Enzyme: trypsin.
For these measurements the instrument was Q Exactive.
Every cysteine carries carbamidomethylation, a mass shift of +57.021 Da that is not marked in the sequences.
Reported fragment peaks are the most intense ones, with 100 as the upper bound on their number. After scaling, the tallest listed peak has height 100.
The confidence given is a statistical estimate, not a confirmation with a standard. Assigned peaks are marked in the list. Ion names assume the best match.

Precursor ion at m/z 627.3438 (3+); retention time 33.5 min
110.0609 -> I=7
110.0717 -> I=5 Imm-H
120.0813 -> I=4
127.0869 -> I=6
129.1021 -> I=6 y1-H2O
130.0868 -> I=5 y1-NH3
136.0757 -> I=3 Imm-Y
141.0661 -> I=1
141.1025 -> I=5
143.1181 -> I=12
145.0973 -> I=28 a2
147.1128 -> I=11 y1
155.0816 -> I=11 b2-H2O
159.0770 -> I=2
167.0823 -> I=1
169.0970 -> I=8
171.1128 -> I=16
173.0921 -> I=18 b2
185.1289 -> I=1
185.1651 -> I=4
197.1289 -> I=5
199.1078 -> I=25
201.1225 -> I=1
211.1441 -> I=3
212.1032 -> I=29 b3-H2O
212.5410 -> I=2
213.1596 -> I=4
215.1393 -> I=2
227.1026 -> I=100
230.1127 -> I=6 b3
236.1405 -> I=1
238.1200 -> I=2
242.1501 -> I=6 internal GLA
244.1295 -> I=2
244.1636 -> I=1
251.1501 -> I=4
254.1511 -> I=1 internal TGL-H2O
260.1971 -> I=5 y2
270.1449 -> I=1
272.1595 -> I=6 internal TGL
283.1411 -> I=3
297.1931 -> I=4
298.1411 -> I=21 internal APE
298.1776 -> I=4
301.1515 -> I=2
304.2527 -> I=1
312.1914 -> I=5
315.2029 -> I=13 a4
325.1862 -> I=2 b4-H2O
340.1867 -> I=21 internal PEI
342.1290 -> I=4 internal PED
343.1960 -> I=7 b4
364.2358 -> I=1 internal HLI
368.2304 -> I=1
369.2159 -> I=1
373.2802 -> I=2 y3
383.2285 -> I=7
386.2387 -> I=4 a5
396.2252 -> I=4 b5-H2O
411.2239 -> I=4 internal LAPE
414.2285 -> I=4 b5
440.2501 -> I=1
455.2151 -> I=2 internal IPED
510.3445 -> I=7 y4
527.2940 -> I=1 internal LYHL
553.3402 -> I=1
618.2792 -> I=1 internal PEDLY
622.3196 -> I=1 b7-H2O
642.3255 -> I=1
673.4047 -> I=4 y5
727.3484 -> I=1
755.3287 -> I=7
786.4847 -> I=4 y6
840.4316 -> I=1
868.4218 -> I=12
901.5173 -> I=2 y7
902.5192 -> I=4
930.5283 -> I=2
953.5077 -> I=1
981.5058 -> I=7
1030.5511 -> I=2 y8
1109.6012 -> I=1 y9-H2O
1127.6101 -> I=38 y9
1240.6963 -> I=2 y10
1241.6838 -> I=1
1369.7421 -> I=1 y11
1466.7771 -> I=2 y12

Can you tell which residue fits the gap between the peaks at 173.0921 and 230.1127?
Spacing 57.0206 -> glycine (G), residue mass 57.0215.

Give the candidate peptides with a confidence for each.
1. ATGLAPEIPEDLYHLIK (confidence 0.99)

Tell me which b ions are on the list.
b2, b3, b4 and b5.

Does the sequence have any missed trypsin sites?
Missed cleavages: none.

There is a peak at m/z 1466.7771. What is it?
The peak at m/z 1466.7771 belongs to y12, i.e. the last 12 residues (PEIPEDLYHLIK), charge 1+.

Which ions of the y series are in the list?
y1, y2, y3, y4, y5, y6, y7, y8, y9, y10, y11 and y12.